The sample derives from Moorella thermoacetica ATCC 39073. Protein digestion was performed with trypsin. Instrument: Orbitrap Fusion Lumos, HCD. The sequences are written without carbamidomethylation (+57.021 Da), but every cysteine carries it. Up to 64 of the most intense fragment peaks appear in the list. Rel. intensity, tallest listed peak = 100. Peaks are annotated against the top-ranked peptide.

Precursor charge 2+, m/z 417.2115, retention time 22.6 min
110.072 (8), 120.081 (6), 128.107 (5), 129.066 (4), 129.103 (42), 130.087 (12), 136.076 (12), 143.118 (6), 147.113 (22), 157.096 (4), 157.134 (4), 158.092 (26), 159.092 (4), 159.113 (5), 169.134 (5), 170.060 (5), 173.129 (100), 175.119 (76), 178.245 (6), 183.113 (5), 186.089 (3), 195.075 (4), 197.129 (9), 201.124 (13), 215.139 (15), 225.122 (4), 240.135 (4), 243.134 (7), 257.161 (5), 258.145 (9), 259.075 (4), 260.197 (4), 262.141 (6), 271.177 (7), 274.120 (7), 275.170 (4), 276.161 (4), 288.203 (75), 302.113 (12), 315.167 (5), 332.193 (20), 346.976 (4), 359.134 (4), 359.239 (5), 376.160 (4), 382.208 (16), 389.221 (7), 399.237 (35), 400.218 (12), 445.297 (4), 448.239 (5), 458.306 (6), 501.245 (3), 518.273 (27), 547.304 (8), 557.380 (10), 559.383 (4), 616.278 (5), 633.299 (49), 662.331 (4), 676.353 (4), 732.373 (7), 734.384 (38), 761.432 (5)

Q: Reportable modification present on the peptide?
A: Modifications to report: none.

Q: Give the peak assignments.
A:
129.10 → y1-H2O
130.09 → y1-NH3
147.11 → y1
159.09 → imm W
173.13 → a2
183.11 → b2-H2O
201.12 → b2
257.16 → y2-H2O
258.15 → y2-NH3
275.17 → y2
315.17 → y3-NH3
332.19 → y3
359.13 → DWG internal
501.25 → y4-NH3
518.27 → y4
616.28 → y5-NH3
633.30 → y5
732.37 → y6

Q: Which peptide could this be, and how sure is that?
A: TVDWGQK [secure, 99%]

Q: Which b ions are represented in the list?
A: b2.

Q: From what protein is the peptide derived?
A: Glycosyl transferase, group 1 (Moth_1365, Q2RIR1), residues 244 to 250 (not unique: other genes encoding it, 2).